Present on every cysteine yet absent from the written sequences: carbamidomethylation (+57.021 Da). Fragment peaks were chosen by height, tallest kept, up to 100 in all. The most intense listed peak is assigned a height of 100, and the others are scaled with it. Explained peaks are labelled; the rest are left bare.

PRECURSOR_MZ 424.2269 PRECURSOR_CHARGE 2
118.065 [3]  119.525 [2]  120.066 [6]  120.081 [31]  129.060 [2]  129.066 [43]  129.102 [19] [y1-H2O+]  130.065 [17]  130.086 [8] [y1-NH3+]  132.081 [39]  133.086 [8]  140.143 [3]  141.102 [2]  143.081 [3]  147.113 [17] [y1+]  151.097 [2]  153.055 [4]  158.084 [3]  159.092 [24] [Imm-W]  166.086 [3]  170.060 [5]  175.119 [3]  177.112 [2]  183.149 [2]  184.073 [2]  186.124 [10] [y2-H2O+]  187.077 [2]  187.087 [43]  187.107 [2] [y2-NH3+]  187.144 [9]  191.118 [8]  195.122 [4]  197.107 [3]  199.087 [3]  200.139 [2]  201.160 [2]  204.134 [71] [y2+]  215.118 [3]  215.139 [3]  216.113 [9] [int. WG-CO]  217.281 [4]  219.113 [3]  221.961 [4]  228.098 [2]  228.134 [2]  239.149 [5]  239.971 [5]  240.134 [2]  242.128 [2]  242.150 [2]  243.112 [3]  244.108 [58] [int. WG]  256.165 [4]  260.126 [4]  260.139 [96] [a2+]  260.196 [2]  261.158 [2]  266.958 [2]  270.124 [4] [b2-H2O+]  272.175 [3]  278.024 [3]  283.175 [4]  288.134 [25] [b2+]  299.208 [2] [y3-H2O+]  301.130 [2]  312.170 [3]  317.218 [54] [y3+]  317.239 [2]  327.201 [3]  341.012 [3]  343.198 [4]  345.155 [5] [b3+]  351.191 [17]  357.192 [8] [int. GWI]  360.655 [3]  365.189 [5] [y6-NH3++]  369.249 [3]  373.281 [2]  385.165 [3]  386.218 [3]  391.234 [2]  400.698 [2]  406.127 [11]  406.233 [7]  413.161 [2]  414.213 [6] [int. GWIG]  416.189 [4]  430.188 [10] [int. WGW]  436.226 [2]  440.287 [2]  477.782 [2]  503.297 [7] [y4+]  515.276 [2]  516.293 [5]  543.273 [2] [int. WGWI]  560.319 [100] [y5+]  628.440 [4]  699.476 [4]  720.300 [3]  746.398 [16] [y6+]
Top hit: TWGWIGK 99%
PTMs: none; Calculated mass: 846.4388 Da; Error: +0.5 ppm; Matched intensity: 57%; Bonds covered: 6 of 6; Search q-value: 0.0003; From protein: DUF7330 domain-containing protein (A0A0F7SHC5); Residues: 445-451; Species: Phaffia rhodozyma; Observed mass: 846.439 Da

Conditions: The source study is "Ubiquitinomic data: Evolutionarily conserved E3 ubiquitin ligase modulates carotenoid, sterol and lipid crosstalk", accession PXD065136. Biological source: Phaffia rhodozyma. The sample: strain: CBS 6938; material: cells; time: 12 h culture; extract: K-ε-GG ubiquitin remnant peptide enrichment. Cleaved with trypsin. Measured on Q Exactive HF-X (HCD).